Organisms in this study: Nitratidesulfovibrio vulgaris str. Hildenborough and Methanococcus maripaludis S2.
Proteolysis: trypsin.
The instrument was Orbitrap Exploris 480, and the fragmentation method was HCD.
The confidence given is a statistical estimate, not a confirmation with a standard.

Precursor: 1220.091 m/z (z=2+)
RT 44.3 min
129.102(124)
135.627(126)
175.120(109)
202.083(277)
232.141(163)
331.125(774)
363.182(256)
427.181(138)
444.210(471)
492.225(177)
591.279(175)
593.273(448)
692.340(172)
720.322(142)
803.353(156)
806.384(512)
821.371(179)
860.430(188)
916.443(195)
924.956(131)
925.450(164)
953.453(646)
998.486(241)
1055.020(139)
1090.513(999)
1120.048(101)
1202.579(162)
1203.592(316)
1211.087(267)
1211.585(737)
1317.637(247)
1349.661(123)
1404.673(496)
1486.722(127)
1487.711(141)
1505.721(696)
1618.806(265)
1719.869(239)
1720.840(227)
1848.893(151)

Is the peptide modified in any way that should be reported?
No, none.

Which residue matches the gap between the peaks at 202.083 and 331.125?
Spacing 129.042 -> glutamate (E), residue mass 129.043.

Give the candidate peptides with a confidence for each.
SNELFETLTSNIHFNVTEMGR, probability 99%

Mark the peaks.
175.120  y1
202.083  b2
232.141  y2
331.125  b3
363.182  y3
427.181  b4-NH3
444.210  b4
492.225  y4
591.279  b5
593.273  y5
692.340  y6
720.322  b6
803.353  b7-H2O
806.384  y7
821.371  b7
860.430  y15^2+
916.443  b8-H2O
924.956  y16^2+
925.450  y16^2+ isotope
953.453  y8
998.486  y17^2+
1055.020  y18^2+
1090.513  y9
1203.592  y10
1211.087  parent-H2O^2+
1211.585  parent-H2O^2+ isotope
1317.637  y11
1349.661  b12
1404.673  y12
1486.722  b13
1487.711  y13-H2O
1505.721  y13
1618.806  y14
1848.893  y16

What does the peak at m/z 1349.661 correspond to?
m/z 1349.661 is labelled b12, which refers to the first 12 residues (SNELFETLTSNI), charge 1+.

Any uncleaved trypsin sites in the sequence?
Missed sites: 0.

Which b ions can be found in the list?
b2, b3, b4, b5, b6, b7, b12 and b13.

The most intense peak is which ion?
Peak at m/z 1090.513, assigned y9: the last 9 residues (HFNVTEMGR), charge 1+.